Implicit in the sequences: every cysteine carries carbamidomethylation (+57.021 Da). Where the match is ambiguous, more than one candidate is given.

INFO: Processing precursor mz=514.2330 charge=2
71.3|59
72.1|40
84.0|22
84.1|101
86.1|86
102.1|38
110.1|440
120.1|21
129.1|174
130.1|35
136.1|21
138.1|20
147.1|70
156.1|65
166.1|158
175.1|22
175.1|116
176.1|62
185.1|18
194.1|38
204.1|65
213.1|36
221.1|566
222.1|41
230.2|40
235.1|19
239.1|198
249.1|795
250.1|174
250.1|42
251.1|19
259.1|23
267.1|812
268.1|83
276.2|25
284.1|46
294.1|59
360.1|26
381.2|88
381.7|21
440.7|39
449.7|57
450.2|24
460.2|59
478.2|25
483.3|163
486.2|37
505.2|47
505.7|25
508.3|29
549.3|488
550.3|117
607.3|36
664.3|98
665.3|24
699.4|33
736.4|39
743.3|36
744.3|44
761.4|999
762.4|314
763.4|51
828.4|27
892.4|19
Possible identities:
* (ac)-GS(ph)PSVPPHK (prob. 95%)
Mods: acetylation on the N-terminus and phosphorylation on S2
Chemical formula: C42H67N12O16P
Mass error: -2.1 ppm
Neutral mass: 1026.451 Da
Order not fixed by the main ion series: G1-S2, S4-V5
Fragment annotation: 110.1 is imm. H; 129.1 is y1-H2O; 147.1 is y1; 239.1 is a2; 249.1 is b2-H2O; 267.1 is b2; 284.1 is y2; 381.2 is y3; 478.2 is y4; 549.3 is b6-H3PO4; 664.3 is y6; 665.3 is y6 M+1; 743.3 is y7-H2O; 761.4 is y7; 762.4 is y7 M+1

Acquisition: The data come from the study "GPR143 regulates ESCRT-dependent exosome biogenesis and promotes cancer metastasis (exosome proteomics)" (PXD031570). The sample derives from Homo sapiens. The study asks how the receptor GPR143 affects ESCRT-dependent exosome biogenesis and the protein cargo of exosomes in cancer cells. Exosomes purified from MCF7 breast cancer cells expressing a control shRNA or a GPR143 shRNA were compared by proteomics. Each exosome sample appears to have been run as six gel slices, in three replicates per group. Experimental condition: strain: MCF7; material: exosomes. Instrument = Q Exactive. MS2 resolution: low (0.5 m/z tolerance).